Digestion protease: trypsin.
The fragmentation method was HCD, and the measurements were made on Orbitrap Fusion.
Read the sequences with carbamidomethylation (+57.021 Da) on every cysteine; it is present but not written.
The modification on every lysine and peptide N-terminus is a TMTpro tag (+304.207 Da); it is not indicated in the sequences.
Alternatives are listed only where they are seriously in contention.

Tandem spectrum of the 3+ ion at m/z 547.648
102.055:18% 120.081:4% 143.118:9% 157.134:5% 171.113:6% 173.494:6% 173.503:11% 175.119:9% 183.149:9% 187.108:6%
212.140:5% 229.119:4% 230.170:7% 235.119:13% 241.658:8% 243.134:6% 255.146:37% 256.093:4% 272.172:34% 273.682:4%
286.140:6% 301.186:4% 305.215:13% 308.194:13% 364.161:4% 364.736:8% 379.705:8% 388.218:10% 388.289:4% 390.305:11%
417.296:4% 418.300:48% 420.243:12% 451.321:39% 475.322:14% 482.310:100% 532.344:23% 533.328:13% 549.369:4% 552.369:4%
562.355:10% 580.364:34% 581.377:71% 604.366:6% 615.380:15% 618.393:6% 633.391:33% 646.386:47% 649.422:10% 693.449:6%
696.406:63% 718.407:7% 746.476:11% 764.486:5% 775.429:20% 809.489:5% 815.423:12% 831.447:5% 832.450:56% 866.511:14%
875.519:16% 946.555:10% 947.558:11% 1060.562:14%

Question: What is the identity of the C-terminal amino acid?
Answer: Arginine (R)

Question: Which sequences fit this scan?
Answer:
- IGGNEGIDVPIPR, probability 0.99

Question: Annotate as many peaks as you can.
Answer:
482.310 → y4
581.377 → y5
696.406 → y6
832.450 → b6
418.300 → b1
646.386 → b4
255.146 → y2-NH3
272.172 → y2
532.344 → b3
775.429 → b5
102.055 → immonium E
475.322 → b2
1060.562 → b8
866.511 → y8
305.215 → whole tag
815.423 → b6-NH3
390.305 → a1
143.118 → internal GI-CO
175.119 → y1
241.658 → y4^2
618.393 → a4
286.140 → internal GID
171.113 → internal GI
809.489 → y7
229.119 → internal ID
Likely interfering peptide: LQSLEAIEK [z=3] - y1 451.321, y2 580.364, b3 633.391, y3 693.449, b4 746.476, y4 764.486, b5 875.519, b6 946.555